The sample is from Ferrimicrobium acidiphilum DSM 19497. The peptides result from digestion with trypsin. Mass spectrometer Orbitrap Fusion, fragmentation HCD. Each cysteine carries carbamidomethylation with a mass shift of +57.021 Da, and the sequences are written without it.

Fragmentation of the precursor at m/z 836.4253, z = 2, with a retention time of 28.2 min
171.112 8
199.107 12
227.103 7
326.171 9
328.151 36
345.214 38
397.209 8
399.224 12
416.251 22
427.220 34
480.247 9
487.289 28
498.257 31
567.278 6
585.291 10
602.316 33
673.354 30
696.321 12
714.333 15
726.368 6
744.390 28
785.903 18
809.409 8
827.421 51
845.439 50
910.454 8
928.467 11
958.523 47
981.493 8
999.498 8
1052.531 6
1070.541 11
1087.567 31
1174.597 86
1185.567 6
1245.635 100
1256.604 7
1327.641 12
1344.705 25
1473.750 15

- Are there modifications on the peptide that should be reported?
  Yes, this peptide has deamidation on N12.

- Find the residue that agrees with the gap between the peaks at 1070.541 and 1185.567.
  The gap amounts to 115.026; the matching residue is asparagine (N) with deamidation at residue mass 115.027.

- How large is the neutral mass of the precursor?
  1670.836 Da, calculated as (m/z − 1.00728) × 2.

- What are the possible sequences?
  TPEVASELTAAN[Deamidated]AAPTK, probability 99%

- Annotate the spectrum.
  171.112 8 a2
199.107 12 b2
227.103 7 int PE
326.171 9 int PEV
328.151 36 b3
345.214 38 y3
397.209 8 int PEVA
399.224 12 y4-NH3
416.251 22 y4
427.220 34 b4
480.247 9 b5-H2O
487.289 28 y5
498.257 31 b5
567.278 6 b6-H2O
585.291 10 b6
602.316 33 y6
673.354 30 y7
696.321 12 b7-H2O
714.333 15 b7
726.368 6 n/a
744.390 28 y8
785.903 18 y16 2+
809.409 8 b8-H2O
827.421 51 b8
845.439 50 y9
910.454 8 b9-H2O
928.467 11 b9
958.523 47 y10
981.493 8 b10-H2O
999.498 8 b10
1052.531 6 b11-H2O
1070.541 11 b11
1087.567 31 y11
1174.597 86 y12
1185.567 6 b12
1245.635 100 y13
1256.604 7 b13
1327.641 12 b14
1344.705 25 y14
1473.750 15 y15